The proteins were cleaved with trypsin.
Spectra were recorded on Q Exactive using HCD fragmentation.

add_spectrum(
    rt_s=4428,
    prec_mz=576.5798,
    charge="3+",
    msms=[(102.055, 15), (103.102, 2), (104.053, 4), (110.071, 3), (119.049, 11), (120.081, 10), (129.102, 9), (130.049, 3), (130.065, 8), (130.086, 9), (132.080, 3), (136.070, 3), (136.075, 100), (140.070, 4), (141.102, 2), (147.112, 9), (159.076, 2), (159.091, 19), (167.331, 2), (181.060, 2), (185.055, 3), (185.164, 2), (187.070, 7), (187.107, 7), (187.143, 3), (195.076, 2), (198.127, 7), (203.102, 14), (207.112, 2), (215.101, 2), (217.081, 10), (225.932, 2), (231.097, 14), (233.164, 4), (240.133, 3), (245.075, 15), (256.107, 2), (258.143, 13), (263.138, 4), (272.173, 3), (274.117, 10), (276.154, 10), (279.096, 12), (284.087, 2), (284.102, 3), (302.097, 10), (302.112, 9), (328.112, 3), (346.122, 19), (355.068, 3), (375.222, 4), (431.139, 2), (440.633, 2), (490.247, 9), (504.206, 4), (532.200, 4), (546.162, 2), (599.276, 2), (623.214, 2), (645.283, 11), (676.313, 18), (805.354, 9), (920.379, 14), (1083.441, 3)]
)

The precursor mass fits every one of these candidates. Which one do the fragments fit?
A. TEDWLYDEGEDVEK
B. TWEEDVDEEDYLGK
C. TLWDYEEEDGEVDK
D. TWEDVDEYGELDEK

A fits best.

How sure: 99%
Peaks accounted for:
136.075 → imm(Y)
159.091 → imm(W)
346.122 → b3
676.313 → y6
102.055 → imm(E)
245.075 → ED internal
231.097 → b2
203.102 → a2
920.379 → y8
258.143 → y2-H2O
279.096 → YD internal
645.283 → b5
302.097 → DEG internal
217.081 → ED-CO internal
276.154 → y2
274.117 → DW-CO internal
147.112 → y1
490.247 → y4
805.354 → y7
302.112 → DW internal
129.102 → y1-H2O
130.086 → y1-NH3
187.107 → DV-CO internal
187.070 → EG internal
375.222 → y3
504.206 → a4
532.200 → b4
328.112 → b3-H2O
1083.441 → y9
431.139 → DEGE internal
215.101 → DV internal
159.076 → EG-CO internal
284.087 → DEG-H2O internal